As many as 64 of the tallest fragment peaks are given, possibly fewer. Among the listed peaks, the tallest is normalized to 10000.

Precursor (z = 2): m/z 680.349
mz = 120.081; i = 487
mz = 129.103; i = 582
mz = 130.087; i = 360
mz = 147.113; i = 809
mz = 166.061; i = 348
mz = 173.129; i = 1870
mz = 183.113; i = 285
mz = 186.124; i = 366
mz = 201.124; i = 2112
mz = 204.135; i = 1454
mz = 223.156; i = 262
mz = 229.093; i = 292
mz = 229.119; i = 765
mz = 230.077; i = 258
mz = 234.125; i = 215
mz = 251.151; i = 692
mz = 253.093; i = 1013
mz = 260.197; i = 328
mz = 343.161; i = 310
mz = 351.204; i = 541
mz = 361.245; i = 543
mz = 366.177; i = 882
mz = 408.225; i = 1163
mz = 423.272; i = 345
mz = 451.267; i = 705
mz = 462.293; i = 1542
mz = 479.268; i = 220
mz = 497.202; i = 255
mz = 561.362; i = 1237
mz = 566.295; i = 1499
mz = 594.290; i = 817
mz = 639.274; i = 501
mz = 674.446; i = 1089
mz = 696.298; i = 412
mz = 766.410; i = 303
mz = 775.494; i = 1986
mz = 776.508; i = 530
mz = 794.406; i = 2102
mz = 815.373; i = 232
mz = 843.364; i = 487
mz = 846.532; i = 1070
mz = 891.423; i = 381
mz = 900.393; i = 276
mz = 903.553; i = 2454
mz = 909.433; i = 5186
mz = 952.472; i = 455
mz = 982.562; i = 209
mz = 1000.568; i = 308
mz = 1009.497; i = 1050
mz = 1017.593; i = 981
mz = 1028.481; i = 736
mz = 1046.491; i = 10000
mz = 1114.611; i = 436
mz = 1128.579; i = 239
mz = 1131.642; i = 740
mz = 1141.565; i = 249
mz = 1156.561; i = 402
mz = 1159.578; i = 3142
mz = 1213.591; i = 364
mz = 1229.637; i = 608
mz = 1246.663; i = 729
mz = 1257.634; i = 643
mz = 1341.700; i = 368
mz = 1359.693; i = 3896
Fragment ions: 147.113 [y1+], 204.135 [y2+], 351.204 [y3+], 408.225 [y4+], 594.290 [y6+], 794.406 [y8+], 909.433 [y9+], 1046.491 [y10+], 1159.578 [y11+], 201.124 [b2+], 451.267 [b4+], 566.295 [b5+], 766.410 [b7+], 952.472 [b9+], 1009.497 [b10+], 1156.561 [b11+], 1213.591 [b12+], 129.103 [y1-H2O+], 130.087 [y1-NH3+], 186.124 [y2-H2O+], 891.423 [y9-H2O+], 1028.481 [y10-H2O+], 1141.565 [y11-H2O+], 183.113 [b2-H2O+], 173.129 [a2+], 423.272 [a4+], 1359.693 [prec+], 223.156 [int IH-CO], 229.119 [int DI], 251.151 [int IH], 253.093 [int HD], 366.177 [int IHD], 120.081 [imm F]
Assignment: SIIHDISGEGFGK [99%]
Mods: none
Chemical formula: C60H94N16O20
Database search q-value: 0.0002
Protein's organism: Trichoplusia ni
Observed mass: 1358.683 Da

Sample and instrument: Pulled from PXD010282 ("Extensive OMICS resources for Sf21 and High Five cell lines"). Species in the dataset: Spodoptera frugiperda and Trichoplusia ni. The sample: strain: High Five; material: cells; extract: tryptic peptides, high pH reversed-phase prefractionated; method: MaxQuant Andromeda peak list, HCD FTMS. Digestion of the proteins employed trypsin. The software merged each recognised isotope cluster into one peak at charge 1.